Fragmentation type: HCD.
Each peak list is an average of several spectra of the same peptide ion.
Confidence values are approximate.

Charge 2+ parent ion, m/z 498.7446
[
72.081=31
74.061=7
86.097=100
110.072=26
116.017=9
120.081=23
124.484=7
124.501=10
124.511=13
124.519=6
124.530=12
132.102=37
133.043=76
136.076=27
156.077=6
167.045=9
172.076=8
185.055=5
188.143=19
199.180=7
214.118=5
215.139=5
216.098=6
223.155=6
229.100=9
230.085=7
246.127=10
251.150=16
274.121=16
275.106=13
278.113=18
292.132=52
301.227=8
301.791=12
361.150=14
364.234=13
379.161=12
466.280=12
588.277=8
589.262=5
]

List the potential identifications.
YNTLGGVC[Carbamidomethyl]L
Posterior probability: 0.99

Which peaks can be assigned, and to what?
132.102,y1
292.132,y2
278.113,b2
379.161,b3
274.121,y2-H2O
361.150,b3-H2O
588.277,b6-H2O
589.262,b6-NH3
214.118,int(GGV)
215.139,int(TL)
216.098,int(NT)
72.081,imm. V
74.061,imm. T
86.097,imm. L/I
133.043,imm. C(cam)
136.076,imm. Y

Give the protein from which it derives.
Dihydrolipoyl dehydrogenase (lpdA, P0A9P0), residues 38 to 46.

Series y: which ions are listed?
y1 and y2.

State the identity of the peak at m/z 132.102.
The signal at m/z 132.102 corresponds to y1, namely the last residue (L), charge 1+.